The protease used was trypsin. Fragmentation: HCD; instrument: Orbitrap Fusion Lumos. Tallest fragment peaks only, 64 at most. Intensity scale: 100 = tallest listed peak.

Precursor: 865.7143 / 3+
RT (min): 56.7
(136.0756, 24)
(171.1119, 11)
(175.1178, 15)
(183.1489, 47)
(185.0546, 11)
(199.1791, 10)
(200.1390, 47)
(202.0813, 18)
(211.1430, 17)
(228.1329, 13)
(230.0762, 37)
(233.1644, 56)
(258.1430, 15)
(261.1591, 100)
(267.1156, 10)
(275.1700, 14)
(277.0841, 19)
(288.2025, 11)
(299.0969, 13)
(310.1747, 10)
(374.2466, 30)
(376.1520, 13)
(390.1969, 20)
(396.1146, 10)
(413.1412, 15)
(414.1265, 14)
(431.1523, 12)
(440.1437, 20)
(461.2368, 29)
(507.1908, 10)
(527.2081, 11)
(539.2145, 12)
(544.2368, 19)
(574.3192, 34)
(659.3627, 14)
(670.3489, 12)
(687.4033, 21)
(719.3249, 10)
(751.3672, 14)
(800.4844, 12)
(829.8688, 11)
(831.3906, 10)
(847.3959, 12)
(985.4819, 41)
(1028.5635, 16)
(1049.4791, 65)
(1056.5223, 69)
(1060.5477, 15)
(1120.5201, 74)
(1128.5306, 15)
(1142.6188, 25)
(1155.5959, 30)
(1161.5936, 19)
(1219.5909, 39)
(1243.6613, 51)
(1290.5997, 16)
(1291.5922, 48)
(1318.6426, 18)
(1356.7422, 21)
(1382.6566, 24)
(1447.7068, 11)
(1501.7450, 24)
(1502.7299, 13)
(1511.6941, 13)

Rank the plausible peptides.
DNSNLYMVM[Oxidation]EYVAGGEM[Oxidation]FSHLR
P(correct): 85%
Close rivals: DNSNLYM[Oxidation]VMEYVAGGEM[Oxidation]FSHLR, 10%
The peaks do not settle the modification site.

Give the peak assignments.
175.1178  y(1)
288.2025  y(2)
659.3627  y(5)
1049.4791  y(9)
1120.5201  y(10)
1219.5909  y(11)
1382.6566  y(12)
1511.6941  y(13)
829.8688  y(14)^2
230.0762  b(2)
431.1523  b(4)
544.2368  b(5)
985.4819  y(9)-CH4SO
1056.5223  y(10)-CH4SO
1155.5959  y(11)-CH4SO
299.0969  b(3)-H2O
413.1412  b(4)-H2O
414.1265  b(4)-NH3
527.2081  b(5)-NH3
202.0813  a(2)
228.1329  internal-VAG
376.1520  internal-VM[Oxidation]E
507.1908  internal-MVM[Oxidation]E
539.2145  internal-VM[Oxidation]EY
136.0756  Imm-Y
Probably co-isolated: IFLLTNNNLLLADQK, charge 2, m/z 865.49; its peaks: b(2) 261.1591, y(2) 275.1700, b(3) 374.2466, y(3) 390.1969, y(4) 461.2368, y(5) 574.3192, y(6) 687.4033, y(7) 800.4844, y(10) 1142.6188, y(11) 1243.6613, y(12) 1356.7422